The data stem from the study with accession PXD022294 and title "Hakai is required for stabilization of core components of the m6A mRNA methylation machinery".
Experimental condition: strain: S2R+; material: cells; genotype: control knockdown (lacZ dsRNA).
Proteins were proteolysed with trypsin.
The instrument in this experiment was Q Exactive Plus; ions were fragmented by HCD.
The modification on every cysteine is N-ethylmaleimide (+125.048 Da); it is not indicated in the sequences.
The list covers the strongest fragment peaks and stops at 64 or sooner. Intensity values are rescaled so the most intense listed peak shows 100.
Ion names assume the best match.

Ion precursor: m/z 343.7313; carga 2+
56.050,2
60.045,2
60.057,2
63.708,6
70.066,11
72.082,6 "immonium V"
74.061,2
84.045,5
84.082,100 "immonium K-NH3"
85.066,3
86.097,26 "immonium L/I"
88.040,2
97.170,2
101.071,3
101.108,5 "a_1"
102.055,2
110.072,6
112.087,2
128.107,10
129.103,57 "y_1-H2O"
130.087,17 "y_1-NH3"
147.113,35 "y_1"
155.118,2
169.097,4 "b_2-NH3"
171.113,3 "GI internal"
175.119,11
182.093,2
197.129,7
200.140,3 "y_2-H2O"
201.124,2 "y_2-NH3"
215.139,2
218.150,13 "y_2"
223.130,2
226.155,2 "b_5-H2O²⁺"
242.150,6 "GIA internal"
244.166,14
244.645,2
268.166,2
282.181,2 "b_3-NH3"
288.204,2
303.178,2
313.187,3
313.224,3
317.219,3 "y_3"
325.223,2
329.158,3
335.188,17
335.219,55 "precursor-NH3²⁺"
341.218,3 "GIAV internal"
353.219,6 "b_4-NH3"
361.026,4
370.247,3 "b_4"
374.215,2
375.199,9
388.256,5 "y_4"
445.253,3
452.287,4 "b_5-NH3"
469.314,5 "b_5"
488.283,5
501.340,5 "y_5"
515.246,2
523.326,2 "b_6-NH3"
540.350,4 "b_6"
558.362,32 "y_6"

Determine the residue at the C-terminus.
K (lysine).

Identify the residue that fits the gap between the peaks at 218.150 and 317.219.
The peaks are 99.069 apart, matching valine (V) with residue mass 99.068.

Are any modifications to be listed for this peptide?
No, none to report.

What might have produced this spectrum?
KGIAVAK
Match confidence: 99%
Close rivals: n/a

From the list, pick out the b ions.
b4, b5 and b6.

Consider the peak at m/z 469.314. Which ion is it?
m/z 469.314 = b_5; the first 5 residues (KGIAV), charge 1+.